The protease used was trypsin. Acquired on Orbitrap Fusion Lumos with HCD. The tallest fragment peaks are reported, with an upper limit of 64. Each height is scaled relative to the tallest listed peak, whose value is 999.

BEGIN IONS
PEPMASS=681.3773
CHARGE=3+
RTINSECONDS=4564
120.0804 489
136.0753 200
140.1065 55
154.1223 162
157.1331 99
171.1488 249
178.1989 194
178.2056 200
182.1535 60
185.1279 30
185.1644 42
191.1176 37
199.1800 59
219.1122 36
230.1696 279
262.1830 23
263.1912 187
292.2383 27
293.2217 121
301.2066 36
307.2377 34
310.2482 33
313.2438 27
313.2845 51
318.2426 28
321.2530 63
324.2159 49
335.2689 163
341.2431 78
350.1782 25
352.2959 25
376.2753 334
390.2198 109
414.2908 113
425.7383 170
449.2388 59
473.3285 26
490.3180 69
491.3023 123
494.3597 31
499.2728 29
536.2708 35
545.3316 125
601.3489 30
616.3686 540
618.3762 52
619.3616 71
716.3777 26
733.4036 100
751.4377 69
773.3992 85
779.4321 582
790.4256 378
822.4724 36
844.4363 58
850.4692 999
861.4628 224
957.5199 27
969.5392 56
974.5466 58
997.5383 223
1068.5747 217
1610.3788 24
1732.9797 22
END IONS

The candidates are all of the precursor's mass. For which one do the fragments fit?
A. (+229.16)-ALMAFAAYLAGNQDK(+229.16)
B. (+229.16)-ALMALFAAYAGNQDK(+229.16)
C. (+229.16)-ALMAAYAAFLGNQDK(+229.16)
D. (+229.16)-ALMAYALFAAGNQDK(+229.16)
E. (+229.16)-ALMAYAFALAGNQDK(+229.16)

E, i.e. (+229.16)-ALMAYAFALAGNQDK(+229.16).

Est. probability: 99%
Fragment matches: y1+ = 376.2753, y2+ = 491.3023, y3+ = 619.3616, y4+ = 733.4036, y5+ = 790.4256, y6+ = 861.4628, y7+ = 974.5466, b1+ = 301.2066, b2+ = 414.2908, b3+ = 545.3316, b4+ = 616.3686, b5+ = 779.4321, b6+ = 850.4692, b7+ = 997.5383, b8+ = 1068.5747, y3-H2O+ = 601.3489, y4-NH3+ = 716.3777, y5-NH3+ = 773.3992, y6-NH3+ = 844.4363, y7-NH3+ = 957.5199, a5+ = 751.4377, a6+ = 822.4724, a7+ = 969.5392, int(AL-CO) = 157.1331, int(AL) = 185.1279, int(AF-CO) = 191.1176, int(AF) = 219.1122, immonium F = 120.0804, immonium Y = 136.0753, tag ion = 230.1696